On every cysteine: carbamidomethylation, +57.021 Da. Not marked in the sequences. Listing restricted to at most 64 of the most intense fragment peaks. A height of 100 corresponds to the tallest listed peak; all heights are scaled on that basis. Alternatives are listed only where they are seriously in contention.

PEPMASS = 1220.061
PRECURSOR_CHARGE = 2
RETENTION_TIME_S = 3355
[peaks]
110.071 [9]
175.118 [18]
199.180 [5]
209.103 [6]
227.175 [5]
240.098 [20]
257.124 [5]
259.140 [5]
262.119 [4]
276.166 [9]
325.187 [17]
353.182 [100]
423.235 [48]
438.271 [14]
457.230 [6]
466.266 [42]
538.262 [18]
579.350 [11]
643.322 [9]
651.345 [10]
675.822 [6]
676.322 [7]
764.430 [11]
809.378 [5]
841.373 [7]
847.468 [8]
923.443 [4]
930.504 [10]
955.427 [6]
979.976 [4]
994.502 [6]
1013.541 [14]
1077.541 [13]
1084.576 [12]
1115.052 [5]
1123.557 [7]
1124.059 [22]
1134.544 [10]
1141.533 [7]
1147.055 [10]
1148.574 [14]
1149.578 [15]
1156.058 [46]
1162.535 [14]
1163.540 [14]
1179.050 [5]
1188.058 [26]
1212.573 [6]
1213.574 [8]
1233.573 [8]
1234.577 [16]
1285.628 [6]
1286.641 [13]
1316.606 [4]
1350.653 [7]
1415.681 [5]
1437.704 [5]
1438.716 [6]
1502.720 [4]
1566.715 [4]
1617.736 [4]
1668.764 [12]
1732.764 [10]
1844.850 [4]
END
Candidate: QQLLLDDSEHAM[Oxidation]M[Oxidation]MLLDFTR (confidence 35%); QQLLLDDSEHAM[Oxidation]MM[Oxidation]LLDFTR (confidence 30%); QQLLLDDSEHAMM[Oxidation]M[Oxidation]LLDFTR (confidence 20%)
Measured neutral mass: 2438.107 Da
Identified fragments for the first candidate: [(110.071, "H immonium"), (175.118, "y1"), (199.180, "internal LL-CO"), (209.103, "internal HA"), (227.175, "internal LL"), (240.098, "b2-NH3"), (257.124, "b2"), (259.140, "y2-NH3"), (276.166, "y2"), (353.182, "b3-NH3"), (423.235, "y3"), (457.230, "internal LLDD"), (466.266, "b4-NH3"), (538.262, "y4"), (579.350, "b5-NH3"), (651.345, "y5"), (764.430, "y6"), (1162.535, "b10-NH3"), (1163.540, "b10-NH3 iso1"), (1233.573, "b11-NH3")]

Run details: The specimen is from Prevotella intermedia ATCC 25611 = DSM 20706. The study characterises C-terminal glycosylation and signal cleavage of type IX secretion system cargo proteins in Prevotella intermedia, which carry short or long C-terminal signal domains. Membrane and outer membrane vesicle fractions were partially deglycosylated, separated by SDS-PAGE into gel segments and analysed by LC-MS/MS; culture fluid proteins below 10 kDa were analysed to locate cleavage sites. Recorded for this sample: strain: ATCC 25611; medium: brain-heart infusion and tryptic soy broth with hemin, vitamin K and cysteine; time: 24 h growth. The sample was digested using trypsin. The instrument was Orbitrap Fusion Lumos.